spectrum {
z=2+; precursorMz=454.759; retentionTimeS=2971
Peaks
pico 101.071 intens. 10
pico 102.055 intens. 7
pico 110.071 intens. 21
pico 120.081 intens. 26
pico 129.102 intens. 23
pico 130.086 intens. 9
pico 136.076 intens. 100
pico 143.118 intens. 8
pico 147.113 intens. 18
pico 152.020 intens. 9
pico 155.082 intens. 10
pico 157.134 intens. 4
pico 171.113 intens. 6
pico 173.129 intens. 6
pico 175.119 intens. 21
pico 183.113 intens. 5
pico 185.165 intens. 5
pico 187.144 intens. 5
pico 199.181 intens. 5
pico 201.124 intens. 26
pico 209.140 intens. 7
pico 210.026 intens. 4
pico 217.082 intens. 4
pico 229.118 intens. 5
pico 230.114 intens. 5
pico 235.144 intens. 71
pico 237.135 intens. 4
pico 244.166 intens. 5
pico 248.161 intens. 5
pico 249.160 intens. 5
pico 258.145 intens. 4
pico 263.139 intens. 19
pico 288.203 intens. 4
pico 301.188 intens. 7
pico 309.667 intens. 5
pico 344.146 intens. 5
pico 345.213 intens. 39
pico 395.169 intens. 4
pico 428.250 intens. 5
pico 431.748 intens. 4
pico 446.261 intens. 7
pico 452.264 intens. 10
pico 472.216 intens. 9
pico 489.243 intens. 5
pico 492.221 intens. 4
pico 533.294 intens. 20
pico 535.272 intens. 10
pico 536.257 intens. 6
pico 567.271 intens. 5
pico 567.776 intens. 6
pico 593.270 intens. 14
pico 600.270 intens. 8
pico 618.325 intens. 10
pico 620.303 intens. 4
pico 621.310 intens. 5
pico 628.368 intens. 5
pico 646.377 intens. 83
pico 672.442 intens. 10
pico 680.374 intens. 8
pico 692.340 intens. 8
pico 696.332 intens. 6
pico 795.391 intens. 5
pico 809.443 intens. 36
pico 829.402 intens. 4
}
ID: VYLSTPTK [99%]
Modified residues: none
Chemical formula: C42H69N9O13
Calculated monoisotopic mass: 907.5015 Da
Matched intensity: 58%
Cleavages seen: 7 of 7
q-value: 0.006
Assignments: 129.10 y1-H2O | 130.09 y1-NH3 | 136.08 imm. Y | 147.11 y1 | 173.13 internal LS-CO | 183.11 internal LS-H2O | 201.12 internal LS | 235.14 a2 | 248.16 y2 | 258.15 y5-H2O^2+ | 263.14 b2 | 345.21 y3 | 428.25 y4-H2O | 446.26 y4 | 533.29 y5 | 628.37 y6-H2O | 646.38 y6 | 809.44 y7

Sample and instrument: Phenol protein extraction with phosphatase inhibitors, SP3 trypsin digestion, TiO2 phosphopeptide enrichment; nanoLC (PepMap Neo C18, 120 min gradient) on Orbitrap Exploris 240, data-dependent HCD, label-free. The sample: organism: Phelipanche ramosa; material: seeds. The digesting enzyme was trypsin. The measurements used Orbitrap Exploris 240 as the mass spectrometer and HCD for fragmentation.